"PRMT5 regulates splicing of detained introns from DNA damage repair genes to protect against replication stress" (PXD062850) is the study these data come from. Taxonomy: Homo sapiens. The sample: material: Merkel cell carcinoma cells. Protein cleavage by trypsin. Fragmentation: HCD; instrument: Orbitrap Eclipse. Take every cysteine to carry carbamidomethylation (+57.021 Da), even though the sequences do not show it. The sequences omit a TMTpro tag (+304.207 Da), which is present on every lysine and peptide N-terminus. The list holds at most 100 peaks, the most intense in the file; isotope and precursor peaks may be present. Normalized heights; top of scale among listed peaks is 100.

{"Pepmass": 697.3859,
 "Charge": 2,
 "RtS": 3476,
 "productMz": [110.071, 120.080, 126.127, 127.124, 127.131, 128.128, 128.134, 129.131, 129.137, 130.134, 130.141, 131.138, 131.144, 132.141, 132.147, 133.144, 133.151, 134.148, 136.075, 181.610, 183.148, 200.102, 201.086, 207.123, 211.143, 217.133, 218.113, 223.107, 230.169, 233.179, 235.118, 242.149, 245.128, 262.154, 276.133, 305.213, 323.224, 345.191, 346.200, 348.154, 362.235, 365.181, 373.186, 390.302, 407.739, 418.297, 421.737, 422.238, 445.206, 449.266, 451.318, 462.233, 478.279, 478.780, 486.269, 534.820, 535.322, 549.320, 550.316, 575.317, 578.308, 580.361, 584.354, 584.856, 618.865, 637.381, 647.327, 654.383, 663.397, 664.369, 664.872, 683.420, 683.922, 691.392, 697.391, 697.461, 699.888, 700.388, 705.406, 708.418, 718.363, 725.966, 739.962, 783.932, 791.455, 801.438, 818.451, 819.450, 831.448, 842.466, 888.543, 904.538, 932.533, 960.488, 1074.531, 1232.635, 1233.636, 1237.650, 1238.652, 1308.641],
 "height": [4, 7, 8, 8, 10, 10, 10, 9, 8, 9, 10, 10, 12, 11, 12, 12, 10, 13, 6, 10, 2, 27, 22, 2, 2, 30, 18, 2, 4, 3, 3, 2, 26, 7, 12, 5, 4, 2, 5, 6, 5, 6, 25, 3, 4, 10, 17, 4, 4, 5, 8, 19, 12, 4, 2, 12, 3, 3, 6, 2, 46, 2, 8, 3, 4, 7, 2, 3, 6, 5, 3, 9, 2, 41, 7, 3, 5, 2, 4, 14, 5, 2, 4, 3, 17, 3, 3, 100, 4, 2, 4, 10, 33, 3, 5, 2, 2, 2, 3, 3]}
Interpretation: GSELQLPFQA 99%
Modifications: only the fixed ones | Molecular formula: C57[13C]7H101N13[15N]2O19 | Theoretical neutral mass: 1392.7574 Da | Taxon: Homo sapiens | Neutral mass: 1392.757 Da | Order not fixed by the main ion series: Q9-A10
Identified fragments: 819.450 [b5] | 578.308 [b3] | 691.392 [b4] | 932.533 [b6] | 217.133 [int PF-CO] | 200.102 [y2-H2O] | 245.128 [int PF] | 373.186 [int PFQ] | 201.086 [y2-NH3] | 462.233 [y4] | 218.113 [y2] | 791.455 [a5] | 134.148 [tag reporter] | 133.144 [tag reporter] | 131.144 [tag reporter] | 276.133 [int FQ] | 132.147 [tag reporter] | 132.141 [tag reporter] | 128.134 [tag reporter] | 128.128 [tag reporter] | 130.141 [tag reporter] | 133.151 [tag reporter] | 131.138 [tag reporter] | 127.131 [tag reporter] | 904.538 [a6] | 129.131 [tag reporter] | 130.134 [tag reporter] | 127.124 [tag reporter] | 126.127 [tag reporter] | 129.137 [tag reporter] | 120.080 [immonium F] | 365.181 [y3] | 663.397 [a4] | 348.154 [y3-NH3] | 550.316 [a3] | 449.266 [b2] | 305.213 [intact tag] | 362.235 [b1] | 445.206 [y4-NH3] | 801.438 [b5-H2O] | 211.143 [int LP] | 575.317 [y5] | 242.149 [int LQ] | 183.148 [int LP-CO] | 486.269 [int QLPF]